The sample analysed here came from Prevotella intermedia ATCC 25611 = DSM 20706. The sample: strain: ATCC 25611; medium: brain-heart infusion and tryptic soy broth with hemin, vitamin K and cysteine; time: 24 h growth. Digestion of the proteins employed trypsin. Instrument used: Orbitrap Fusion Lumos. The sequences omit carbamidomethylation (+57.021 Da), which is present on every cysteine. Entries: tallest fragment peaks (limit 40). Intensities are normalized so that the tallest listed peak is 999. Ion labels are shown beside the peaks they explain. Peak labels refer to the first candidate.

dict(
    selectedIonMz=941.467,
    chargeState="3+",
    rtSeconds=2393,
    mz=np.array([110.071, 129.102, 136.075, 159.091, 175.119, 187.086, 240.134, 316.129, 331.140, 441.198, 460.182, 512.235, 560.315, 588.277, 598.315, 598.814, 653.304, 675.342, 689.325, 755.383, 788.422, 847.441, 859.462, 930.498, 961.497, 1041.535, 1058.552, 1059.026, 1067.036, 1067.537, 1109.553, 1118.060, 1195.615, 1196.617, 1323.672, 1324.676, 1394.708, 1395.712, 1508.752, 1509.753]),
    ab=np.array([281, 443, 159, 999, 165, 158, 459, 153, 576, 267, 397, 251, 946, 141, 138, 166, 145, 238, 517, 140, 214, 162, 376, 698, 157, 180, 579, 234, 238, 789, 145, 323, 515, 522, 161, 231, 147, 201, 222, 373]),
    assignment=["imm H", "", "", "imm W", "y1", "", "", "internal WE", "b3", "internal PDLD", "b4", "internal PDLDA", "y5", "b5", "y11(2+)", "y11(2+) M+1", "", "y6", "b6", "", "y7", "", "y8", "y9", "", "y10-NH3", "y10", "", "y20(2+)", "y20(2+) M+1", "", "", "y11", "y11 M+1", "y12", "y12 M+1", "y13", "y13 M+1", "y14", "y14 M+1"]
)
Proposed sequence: SGWEKTPDLDAINAQHQAALDALNSR picked at isotope +1
Certainty: strong, 90%
Modifications: none; Formula: C120H189N37O42; Calculated monoisotopic mass: 2820.3791 Da; Bonds covered: 15 of 25; Neutral mass: 2821.379 Da (M+1 peak)